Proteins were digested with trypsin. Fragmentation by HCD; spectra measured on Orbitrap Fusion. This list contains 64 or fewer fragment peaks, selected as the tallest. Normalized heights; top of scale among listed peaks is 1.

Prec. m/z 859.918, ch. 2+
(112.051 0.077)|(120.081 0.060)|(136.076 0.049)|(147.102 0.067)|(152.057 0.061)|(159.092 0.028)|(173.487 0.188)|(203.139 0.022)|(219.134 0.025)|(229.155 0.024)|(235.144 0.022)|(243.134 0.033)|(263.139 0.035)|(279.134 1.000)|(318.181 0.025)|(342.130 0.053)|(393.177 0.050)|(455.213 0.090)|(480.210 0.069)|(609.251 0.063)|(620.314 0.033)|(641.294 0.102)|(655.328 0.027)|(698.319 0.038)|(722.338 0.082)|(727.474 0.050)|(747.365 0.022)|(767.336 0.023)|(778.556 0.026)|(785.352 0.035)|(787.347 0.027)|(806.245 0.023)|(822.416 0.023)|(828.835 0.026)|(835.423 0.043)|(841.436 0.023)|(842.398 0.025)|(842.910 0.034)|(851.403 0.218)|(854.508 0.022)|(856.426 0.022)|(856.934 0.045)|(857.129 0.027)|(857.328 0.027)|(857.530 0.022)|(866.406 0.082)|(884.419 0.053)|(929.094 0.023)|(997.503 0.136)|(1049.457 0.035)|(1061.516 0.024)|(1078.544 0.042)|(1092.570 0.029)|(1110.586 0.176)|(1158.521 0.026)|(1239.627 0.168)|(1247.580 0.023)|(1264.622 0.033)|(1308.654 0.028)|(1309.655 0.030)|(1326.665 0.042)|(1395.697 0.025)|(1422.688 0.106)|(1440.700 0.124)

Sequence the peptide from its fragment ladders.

Neutral mass 1717.821 Da (precursor m/z 859.918, 2+).

The y series goes from the C-terminus, and its starting value is water plus a proton (19.018):
y2 279.134: +260.116 = possibly L/I + M(+15.99), or P + Y
y3 393.177: +114.043 = N
y4 480.210: +87.033 = S
y5 609.251: +129.041 = E
y6 722.338: +113.087 = L/I
y7 835.423: +113.085 = L/I
y? 1078.544: +243.121 = possibly D + K, or R + S
y? 1264.622: +186.078 = W
Difference between MH+ and the last y ion: 454.21 = a gap, not read here

b ladder, read from the N-terminal end, beginning with a proton (1.007):
b? 342.130: +341.123 = a gap, not read here
b? 455.213: +113.083 = L/I
b? 641.294: +186.081 = W
b? 698.319: +57.025 = G
b? 785.352: +87.033 = S
b? 884.419: +99.067 = V
b? 997.503: +113.084 = L/I
b? 1110.586: +113.083 = L/I
b? 1239.627: +129.041 = E
b? 1326.665: +87.038 = S
b? 1440.700: +114.035 = N
How far from the last b ion to MH+ minus water? 260.12 = possibly L/I + M(+15.99), or P + Y

Partial sequence: [341.123 Da]LWGSVLLESN[260.116 Da]. I and L are not distinguished.

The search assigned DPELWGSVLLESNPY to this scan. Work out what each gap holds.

DPE weighs 341.122, for the gap of 341.123.
PY weighs 260.116, for the gap of 260.116.
Its calculated mass is 1717.820 Da, and the precursor gives 1717.821.

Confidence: 99%
Annotation: 279.134 = y2; 393.177 = y3; 480.210 = y4; 609.251 = y5; 722.338 = y6; 835.423 = y7; 1078.544 = y10; 1264.622 = y11; 342.130 = b3; 455.213 = b4; 641.294 = b5; 698.319 = b6; 785.352 = b7; 884.419 = b8; 997.503 = b9; 1110.586 = b10; 1239.627 = b11; 1326.665 = b12; 1440.700 = b13; 1061.516 = y10-NH3; 767.336 = b7-H2O; 866.406 = b8-H2O; 1092.570 = b10-H2O; 1308.654 = b12-H2O; 1422.688 = b13-H2O; 856.426 = a8; 851.403 = precursor-NH3^2; 243.134 = int. EL; 136.076 = immonium Y; 159.092 = immonium W; 1309.655 = b12-H2O 13C